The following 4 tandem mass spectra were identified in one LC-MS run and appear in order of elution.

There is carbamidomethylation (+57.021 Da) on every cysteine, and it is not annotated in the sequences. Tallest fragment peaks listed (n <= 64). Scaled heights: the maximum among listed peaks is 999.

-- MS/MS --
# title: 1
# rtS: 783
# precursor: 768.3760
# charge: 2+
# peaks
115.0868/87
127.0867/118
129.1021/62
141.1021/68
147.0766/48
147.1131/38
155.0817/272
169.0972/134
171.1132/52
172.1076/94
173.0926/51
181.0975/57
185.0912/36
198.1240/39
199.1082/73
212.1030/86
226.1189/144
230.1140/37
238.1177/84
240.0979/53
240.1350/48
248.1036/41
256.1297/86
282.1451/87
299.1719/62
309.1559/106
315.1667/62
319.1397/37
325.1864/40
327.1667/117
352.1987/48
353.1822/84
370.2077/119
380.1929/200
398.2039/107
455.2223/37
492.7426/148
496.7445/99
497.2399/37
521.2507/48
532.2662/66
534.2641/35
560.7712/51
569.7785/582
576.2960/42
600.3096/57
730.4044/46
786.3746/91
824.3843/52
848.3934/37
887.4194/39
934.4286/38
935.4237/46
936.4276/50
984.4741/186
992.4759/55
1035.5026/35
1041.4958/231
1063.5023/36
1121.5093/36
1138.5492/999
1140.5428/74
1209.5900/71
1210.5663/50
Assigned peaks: y2 (147.0766), y4 (315.1667), y6 (600.3096), y8 (786.3746), y9 (887.4194), y10 (984.4741), y10++ (492.7426), y11 (1041.4958), y11++ (521.2507), y12 (1138.5492), y12++ (569.7785), y13 (1209.5900), b2 (173.0926), b3 (230.1140), b4 (327.1667), b5 (398.2039), y12-H2O++ (560.7712), b2-H2O (155.0817), b3-H2O (212.1030), b4-H2O (309.1559), b5-H2O (380.1929), b7-H2O (534.2641), a4 (299.1719), a5 (370.2077), internal PA-CO (141.1021), internal PA (169.0972), internal PT-CO (171.1132), internal PT-H2O (181.0975), internal PT (199.1082), internal GPA (226.1189), internal TGP-H2O (238.1177), internal PAA (240.1350), internal TGP (256.1297), internal PGPT (353.1822)
Peptide call: ATGPAPGPTGEREPAAG
Match probability: 99%
Elemental formula: C64H102N20O24; Precursor mass error: -0.1 ppm; Protein's organism: Homo sapiens; Observed mass: 1534.737 Da

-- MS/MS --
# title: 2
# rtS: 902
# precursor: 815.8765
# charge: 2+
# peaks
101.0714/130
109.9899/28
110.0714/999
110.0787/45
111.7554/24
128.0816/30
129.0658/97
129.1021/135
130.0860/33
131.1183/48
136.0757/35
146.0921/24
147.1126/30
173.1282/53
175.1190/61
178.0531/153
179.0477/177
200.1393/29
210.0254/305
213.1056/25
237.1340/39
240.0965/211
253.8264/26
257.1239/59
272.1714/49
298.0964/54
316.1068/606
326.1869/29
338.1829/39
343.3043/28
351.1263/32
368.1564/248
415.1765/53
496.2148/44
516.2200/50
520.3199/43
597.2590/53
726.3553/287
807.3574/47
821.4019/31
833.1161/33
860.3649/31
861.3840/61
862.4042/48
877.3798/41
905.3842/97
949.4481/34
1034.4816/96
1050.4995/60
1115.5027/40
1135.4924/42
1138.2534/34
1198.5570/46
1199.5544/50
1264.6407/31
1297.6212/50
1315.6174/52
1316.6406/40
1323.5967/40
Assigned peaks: y1 (179.0477), y2 (316.1068), y3 (415.1765), y4 (516.2200), y6 (726.3553), y9 (1034.4816), b2 (240.0965), b3 (368.1564), b4 (496.2148), b5 (597.2590), b8 (905.3842), b10 (1115.5027), b12 (1315.6174), y2-H2O (298.0964), b3-NH3 (351.1263), b11-H2O (1198.5570), b11-NH3 (1199.5544), b12-H2O (1297.6212), precursor-NH3++ (807.3574), internal VH (237.1340), internal QQ (257.1239), internal TVH (338.1829), immonium Q (101.0714), immonium H (110.0714)
Peptide call: [Gln->pyro-Glu]-QQQQTGNHPITVHC
Match probability: 99%
Elemental formula: C67H103N23O23S; Precursor mass error: +4.1 ppm; Protein's organism: Homo sapiens; Observed mass: 1629.738 Da

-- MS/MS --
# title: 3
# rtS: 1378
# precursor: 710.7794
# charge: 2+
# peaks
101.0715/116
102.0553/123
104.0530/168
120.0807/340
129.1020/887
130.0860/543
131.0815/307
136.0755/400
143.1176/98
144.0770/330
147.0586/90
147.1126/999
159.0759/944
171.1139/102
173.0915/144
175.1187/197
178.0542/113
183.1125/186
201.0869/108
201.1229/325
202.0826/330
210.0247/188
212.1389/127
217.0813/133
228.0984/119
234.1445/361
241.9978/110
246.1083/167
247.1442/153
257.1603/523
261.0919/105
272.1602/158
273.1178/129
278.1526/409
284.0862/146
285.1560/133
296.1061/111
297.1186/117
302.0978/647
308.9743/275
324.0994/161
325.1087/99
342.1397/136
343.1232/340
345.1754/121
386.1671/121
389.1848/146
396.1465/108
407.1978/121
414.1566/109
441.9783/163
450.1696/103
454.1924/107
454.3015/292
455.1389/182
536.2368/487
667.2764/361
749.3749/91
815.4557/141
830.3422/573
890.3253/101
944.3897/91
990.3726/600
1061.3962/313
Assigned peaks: y1 (147.1126), y2 (278.1526), y3 (407.1978), y4 (536.2368), y5 (667.2764), y6 (830.3422), y7 (990.3726), y8 (1061.3962), b2 (159.0759), b3 (246.1083), y1-H2O (129.1020), y1-NH3 (130.0860), y3-H2O (389.1848), b3-H2O (228.0984), b4-H2O (342.1397), b4-NH3 (343.1232), b5-NH3 (414.1566), a2 (131.0815), internal SN (202.0826), internal ME (261.0919), internal SNA (273.1178), internal CY-CO (296.1061), internal CY (324.0994), internal CYM (455.1389), immonium E (102.0553), immonium M (104.0530), immonium Y (136.0755)
Peptide call: TGSNACYMEEMK
Match probability: 99%
Elemental formula: C56H89N15O22S3; Precursor mass error: -1.8 ppm; Protein's organism: Homo sapiens; Observed mass: 1419.544 Da

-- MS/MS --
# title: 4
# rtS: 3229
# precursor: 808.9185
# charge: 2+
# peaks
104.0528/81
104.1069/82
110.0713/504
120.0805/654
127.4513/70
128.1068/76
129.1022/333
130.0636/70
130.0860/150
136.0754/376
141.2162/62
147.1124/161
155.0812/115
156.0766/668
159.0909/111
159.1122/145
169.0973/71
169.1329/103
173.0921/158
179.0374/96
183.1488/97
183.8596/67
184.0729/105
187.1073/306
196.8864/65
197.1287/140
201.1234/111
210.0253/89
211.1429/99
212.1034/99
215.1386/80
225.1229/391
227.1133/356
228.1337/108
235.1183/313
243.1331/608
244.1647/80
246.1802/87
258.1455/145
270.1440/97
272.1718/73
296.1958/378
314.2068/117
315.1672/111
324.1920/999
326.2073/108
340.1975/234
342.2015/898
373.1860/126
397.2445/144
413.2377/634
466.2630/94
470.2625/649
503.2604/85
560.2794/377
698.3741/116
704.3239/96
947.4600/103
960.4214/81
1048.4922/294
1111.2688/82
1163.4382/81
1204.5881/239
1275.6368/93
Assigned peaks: y1 (156.0766), y2 (227.1133), y3 (340.1975), y4 (503.2604), y5 (560.2794), y9 (947.4600), y10 (1048.4922), y12 (1204.5881), y13 (1275.6368), b2 (243.1331), b3 (342.2015), b4 (413.2377), b5 (470.2625), b2-H2O (225.1229), b3-H2O (324.1920), a1 (128.1068), a2 (215.1386), a3 (314.2068), internal SV-CO (159.1122), internal SV-H2O (169.0973), internal SV (187.1073), internal VT (201.1234), internal VAG (228.1337), internal SVA (258.1455), internal SVAG (315.1672), immonium H (110.0713), immonium Y (136.0754)
Peptide call: [Acetyl]-ISVAGVTSSNVGYLAH
Match probability: 99%
Elemental formula: C71H113N19O24; Precursor mass error: +1.2 ppm; Protein's organism: Homo sapiens; Observed mass: 1615.822 Da

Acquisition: Source organism: Homo sapiens. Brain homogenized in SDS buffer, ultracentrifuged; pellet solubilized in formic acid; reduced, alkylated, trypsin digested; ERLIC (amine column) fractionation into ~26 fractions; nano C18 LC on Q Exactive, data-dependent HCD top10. Conditions of this sample: run type: fraction series; material: post-mortem brain tissue; clinical group: dementia; fraction: ERLIC fraction 07. MS2 fragmentation method: HCD.